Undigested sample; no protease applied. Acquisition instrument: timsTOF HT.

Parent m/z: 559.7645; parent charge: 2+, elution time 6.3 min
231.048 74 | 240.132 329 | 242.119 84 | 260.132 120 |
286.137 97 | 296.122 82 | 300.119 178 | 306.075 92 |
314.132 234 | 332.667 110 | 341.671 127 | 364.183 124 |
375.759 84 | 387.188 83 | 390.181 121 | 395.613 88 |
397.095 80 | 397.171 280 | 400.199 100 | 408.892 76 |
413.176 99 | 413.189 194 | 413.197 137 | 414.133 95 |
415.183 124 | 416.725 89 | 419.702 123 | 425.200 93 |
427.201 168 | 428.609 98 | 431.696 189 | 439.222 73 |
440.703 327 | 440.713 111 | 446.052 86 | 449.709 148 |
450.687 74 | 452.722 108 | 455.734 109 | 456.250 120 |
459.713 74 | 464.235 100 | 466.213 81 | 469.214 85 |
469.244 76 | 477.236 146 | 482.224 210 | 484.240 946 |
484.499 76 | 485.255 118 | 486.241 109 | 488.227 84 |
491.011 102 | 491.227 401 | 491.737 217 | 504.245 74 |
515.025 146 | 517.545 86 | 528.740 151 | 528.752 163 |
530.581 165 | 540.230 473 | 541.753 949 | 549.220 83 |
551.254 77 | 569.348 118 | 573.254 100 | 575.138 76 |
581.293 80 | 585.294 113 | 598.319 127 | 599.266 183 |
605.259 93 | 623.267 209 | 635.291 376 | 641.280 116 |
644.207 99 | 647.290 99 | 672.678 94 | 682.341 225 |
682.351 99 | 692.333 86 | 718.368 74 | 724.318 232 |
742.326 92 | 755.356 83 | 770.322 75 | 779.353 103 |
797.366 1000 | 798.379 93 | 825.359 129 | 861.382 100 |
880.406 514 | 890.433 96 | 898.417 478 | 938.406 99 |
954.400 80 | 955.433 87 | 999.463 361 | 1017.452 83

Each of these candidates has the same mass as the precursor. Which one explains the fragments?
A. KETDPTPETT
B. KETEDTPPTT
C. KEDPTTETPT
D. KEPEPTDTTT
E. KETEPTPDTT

KEPEPTDTTT, option D.

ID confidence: confident
Peak identities: 240.132: b2-H2O, 296.122: internal PTD-H2O, 314.132: internal PTD, 332.667: b6-H2O²⁺, 341.671: b6²⁺, 390.181: b7-H2O²⁺, 415.183: internal PTDT, 425.200: internal PEPT, 440.703: b8-H2O²⁺, 449.709: b8²⁺, 484.240: b4, 491.227: b9-H2O²⁺, 540.230: internal PEPTD, 551.254: precursor-NH3²⁺, 581.293: b5, 635.291: y6, 641.280: internal PEPTDT, 682.341: b6, 779.353: b7-H2O, 797.366: b7, 861.382: y8, 880.406: b8-H2O, 898.417: b8, 999.463: b9